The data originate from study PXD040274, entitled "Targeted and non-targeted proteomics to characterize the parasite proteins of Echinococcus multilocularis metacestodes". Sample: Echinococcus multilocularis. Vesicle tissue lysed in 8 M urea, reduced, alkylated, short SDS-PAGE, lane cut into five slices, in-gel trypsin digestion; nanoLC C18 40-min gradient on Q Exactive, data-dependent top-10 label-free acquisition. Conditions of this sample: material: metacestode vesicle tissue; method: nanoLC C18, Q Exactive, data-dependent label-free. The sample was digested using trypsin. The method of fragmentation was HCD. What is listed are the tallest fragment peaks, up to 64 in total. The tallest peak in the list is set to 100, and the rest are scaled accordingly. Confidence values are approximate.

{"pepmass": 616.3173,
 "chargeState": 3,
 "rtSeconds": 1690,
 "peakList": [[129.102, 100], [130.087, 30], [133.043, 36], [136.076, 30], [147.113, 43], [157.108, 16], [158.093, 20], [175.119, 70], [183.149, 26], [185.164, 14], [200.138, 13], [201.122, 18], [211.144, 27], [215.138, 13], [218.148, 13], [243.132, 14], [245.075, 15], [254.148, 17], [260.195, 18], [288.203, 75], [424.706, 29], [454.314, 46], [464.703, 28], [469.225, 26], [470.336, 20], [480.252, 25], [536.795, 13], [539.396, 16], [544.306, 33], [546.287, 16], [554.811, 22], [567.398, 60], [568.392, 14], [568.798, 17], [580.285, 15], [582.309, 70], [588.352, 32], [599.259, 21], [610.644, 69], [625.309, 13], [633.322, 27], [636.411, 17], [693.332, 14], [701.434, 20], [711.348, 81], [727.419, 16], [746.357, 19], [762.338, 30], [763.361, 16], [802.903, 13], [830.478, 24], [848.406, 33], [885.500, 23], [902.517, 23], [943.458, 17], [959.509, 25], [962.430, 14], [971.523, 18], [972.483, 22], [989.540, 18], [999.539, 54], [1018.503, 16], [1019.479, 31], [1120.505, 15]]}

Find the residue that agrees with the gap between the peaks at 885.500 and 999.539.
It works out to 114.039, which fits asparagine (N) (residue mass 114.043).

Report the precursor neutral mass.
Taking the proton mass 1.00728 off the m/z and then multiplying by 3 gives 1845.930 Da.

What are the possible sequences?
RILALC[Carbamidomethyl]TGNHELYMR
Posterior probability: 0.99
Other contenders: none found

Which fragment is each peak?
* 175.119 = y1
* 469.225 = y3
* 582.309 = y4
* 711.348 = y5
* 848.406 = y6
* 424.706 = y6++
* 1019.479 = y8
* 1120.505 = y9
* 454.314 = b4
* 567.398 = b5
* 727.419 = b6
* 885.500 = b8
* 999.539 = b9
* 568.798 = b10++
* 633.322 = b11++
* 157.108 = y1-H2O
* 158.093 = y1-NH3
* 693.332 = y5-H2O
* 610.644 = precursor-NH3+++
* 215.138 = int EL-CO
* 243.132 = int EL
* 133.043 = Imm-C(cam)
* 136.076 = Imm-Y

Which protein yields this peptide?
Antigen II/3 (elp, Q05768), residues 281 to 295; the same sequence is also encoded elsewhere (other genes: 1).